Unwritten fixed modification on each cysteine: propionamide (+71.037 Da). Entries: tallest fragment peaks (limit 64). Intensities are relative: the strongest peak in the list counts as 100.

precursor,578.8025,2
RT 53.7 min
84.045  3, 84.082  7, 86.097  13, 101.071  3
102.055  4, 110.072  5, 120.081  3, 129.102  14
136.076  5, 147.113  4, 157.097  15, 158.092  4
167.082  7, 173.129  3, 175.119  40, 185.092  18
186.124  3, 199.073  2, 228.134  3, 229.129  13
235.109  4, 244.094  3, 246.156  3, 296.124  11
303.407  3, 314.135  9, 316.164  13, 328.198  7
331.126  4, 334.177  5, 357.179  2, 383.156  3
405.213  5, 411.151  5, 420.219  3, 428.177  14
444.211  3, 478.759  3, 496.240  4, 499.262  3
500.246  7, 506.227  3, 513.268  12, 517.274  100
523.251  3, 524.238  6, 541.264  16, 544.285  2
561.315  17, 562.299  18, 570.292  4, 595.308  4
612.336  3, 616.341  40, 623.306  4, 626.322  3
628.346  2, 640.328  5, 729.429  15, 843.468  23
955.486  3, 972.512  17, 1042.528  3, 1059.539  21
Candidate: PSENLVPSSAR, probability 99%
Calculated mass: 1155.5884 Da | Share of listed intensity explained: 77% | Backbone bonds with an ion: 9 of 10 | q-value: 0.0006 | Protein match: Cleavage and polyadenylation specificity factor subunit 7 (CPSF7, Q8N684) | Position in protein: 204-214 | Precursor neutral mass: 1155.590 Da | Peptide ends: one end was not made by the enzyme | Residues whose order the peaks leave open: none
Ion assignments:
imm E-18	84.045
imm L/I	86.097
imm E	102.055
a2	157.097
y1-17	158.092
b2-18	167.082
y1	175.119
b2	185.092
int. NL	228.134
y2-17	229.129
int. EN	244.094
y2	246.156
b3-18	296.124
b3	314.135
y3-17	316.164
int. SEN	331.126
int. ENL	357.179
b4-17	411.151
y4	420.219
b4	428.177
int. SENL	444.211
y5-18	499.262
y5-17	500.246
a5	513.268
y5	517.274
b5-18	523.251
b5-17	524.238
b5	541.264
precursor-17^2	570.292
a6	612.336
y6	616.341
b6-17	623.306
b6	640.328
y7	729.429
y8	843.468
y9-17	955.486
y9	972.512
y10	1059.539

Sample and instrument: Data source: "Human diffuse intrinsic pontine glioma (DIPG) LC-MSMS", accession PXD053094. Material from Homo sapiens was analysed. The sample: material: anti-Flag immunoprecipitate from whole-cell lysate; extract: Flag affinity pull-down, SDS-PAGE gel bands. Cleaved with trypsin. Peptides were fragmented with HCD and the spectra were recorded on Q Exactive HF.